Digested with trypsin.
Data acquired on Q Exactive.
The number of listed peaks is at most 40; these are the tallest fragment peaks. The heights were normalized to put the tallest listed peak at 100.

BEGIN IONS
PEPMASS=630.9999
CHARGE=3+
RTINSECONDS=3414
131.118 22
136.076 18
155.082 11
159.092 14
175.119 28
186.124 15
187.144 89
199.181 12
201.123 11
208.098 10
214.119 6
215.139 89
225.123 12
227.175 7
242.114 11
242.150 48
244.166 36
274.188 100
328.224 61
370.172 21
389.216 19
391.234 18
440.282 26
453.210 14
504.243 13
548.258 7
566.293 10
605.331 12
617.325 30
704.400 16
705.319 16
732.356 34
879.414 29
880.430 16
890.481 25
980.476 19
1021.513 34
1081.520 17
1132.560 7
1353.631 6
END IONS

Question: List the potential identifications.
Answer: TLLLPGSQTTFDLDDVR
Probability: 0.99
Alternative assignments: none found

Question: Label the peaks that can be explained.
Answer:
| m/z | ion |
|---|---|
| 175.119 | y1 |
| 274.188 | y2 |
| 389.216 | y3 |
| 504.243 | y4 |
| 617.325 | y5 |
| 732.356 | y6 |
| 980.476 | y8 |
| 1081.520 | y9 |
| 1353.631 | y12 |
| 215.139 | b2 |
| 328.224 | b3 |
| 187.144 | a2 |
| 155.082 | int. PG |
| 199.181 | int. LL-28 |
| 227.175 | int. LL |
| 242.114 | int. PGS |
| 370.172 | int. PGSQ |

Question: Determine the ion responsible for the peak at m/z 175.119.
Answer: m/z 175.119 is y1: the last residue (R), charge 1+.

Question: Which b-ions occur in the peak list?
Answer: b2 and b3.

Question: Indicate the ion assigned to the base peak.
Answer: The ion y2 gives the peak at m/z 274.188; it corresponds to the last 2 residues (VR), charge 1+.

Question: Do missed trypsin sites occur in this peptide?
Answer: Missed sites: 0.